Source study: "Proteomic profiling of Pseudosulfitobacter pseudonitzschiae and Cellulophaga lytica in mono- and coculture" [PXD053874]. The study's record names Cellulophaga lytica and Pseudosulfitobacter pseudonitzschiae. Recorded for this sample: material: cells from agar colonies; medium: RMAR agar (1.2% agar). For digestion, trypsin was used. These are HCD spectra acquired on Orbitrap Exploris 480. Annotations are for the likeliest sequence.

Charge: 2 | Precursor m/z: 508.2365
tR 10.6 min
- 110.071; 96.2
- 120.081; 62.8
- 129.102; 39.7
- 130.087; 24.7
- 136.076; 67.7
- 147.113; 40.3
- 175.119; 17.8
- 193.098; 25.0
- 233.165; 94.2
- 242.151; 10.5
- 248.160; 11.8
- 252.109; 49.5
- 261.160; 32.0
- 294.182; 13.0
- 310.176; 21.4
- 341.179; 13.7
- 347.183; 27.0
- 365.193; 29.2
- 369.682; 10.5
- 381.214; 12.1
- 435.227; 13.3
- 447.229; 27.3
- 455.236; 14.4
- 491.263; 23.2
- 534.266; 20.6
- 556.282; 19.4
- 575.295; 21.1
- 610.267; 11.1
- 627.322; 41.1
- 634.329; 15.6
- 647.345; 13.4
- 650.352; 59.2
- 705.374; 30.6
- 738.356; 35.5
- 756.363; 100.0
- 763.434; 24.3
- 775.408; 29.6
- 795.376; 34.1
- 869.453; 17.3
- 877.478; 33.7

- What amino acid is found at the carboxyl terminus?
  R, arginine.

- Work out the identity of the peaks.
  175.119: y1 +R, 447.229: y5, 575.295: y6 +Q, 738.356: y7 +Y, 369.682: y7(2+), 795.376: y8 +G, 193.098: a2, 136.076: immonium Y

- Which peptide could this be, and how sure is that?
  GYGYQGGASR
ID confidence: 0.99
Further peaks fit a co-eluting peptide: HNIPTAAYK (2+, m/z 507.77): 147.113: y1, 252.109: b2, 310.176: y2, 365.193: b3, 381.214: y3, 634.329: b6, 650.352: y6, 705.374: b7, 763.434: y7, 877.478: y8